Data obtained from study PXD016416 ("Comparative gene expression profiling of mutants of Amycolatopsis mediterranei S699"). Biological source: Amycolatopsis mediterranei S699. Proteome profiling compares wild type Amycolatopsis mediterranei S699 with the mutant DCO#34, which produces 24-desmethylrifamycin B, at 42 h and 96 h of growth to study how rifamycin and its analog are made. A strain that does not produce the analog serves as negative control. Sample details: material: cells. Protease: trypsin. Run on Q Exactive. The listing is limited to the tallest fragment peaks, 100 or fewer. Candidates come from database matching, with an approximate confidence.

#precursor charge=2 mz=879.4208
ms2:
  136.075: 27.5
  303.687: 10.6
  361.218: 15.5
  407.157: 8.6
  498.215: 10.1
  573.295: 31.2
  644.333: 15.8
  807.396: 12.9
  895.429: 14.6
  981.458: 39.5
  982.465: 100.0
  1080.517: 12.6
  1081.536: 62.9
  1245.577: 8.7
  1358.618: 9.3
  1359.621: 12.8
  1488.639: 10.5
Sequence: SAIENYVSSYAPDVSR
How sure: probable, 90%
Monoisotopic mass: 1756.8268 Da
Bonds covered: 6 of 15
From protein: ATP synthase subunit alpha (atpA, A0A9R0P570)
Protein positions: 13-28
Neutral mass: 1756.827 Da
Order not fixed by the main ion series: S1-Y6, P12-D13, V14-R16
Peak annotations: Imm-Y = 136.075 | y3 = 361.218 | internal ENY = 407.157 | b5-NH3 = 498.215 | y5 = 573.295 | y6 = 644.333 | y7 = 807.396 | y9 = 981.458 | y10 = 1080.517